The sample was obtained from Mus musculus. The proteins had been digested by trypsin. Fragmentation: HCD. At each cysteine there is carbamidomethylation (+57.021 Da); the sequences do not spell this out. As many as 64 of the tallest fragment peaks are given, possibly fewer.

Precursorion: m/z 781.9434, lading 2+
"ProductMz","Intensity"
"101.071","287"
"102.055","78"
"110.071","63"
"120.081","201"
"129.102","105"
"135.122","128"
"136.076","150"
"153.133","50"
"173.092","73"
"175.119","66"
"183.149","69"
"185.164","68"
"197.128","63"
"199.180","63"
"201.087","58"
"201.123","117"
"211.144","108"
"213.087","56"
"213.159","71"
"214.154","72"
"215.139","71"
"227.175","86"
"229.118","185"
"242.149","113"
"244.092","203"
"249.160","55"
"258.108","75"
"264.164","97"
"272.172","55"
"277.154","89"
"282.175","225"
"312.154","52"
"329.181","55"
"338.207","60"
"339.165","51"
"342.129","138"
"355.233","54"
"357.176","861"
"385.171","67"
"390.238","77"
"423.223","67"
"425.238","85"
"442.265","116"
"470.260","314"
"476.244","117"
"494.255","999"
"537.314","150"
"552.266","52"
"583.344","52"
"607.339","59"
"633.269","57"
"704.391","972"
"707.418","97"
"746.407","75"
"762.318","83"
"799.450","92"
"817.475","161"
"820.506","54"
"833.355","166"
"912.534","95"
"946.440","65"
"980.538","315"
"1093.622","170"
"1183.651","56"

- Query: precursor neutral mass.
  1561.872 Da, i.e. (m/z − 1.00728) × 2.

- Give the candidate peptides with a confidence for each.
  LDQLIYIPLPDEK[+6.0201]
Chance of being right: 0.99

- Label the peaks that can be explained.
  y1 (153.133); y2 (282.175); y4 (494.255); y5 (607.339); y6 (704.391); y7 (817.475); y8 (980.538); y9 (1093.622); b2 (229.118); b3 (357.176); b4 (470.260); b5 (583.344); b6 (746.407); y1-H2O (135.122); y2-H2O (264.164); y4-H2O (476.244); b3-H2O (339.165); a2 (201.123); a3 (329.181); a4 (442.265); int IP-CO (183.149); int LI-CO (199.180); int IP (211.144); int PD (213.087); int QL-CO (214.154); int LI (227.175); int QL (242.149); int DQ (244.092); int IY-CO (249.160); int IY (277.154); int PDE (342.129); int QLI (355.233); int LIY (390.238); int PLPD (423.223); int PLPDE (552.266); immonium Q (101.071); immonium E (102.055); immonium Y (136.076)

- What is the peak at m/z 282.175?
  Ion y2 is the peak at m/z 282.175: the last 2 residues (EK), charge 1+.

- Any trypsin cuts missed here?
  None present.

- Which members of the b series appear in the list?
  b2, b3, b4, b5 and b6.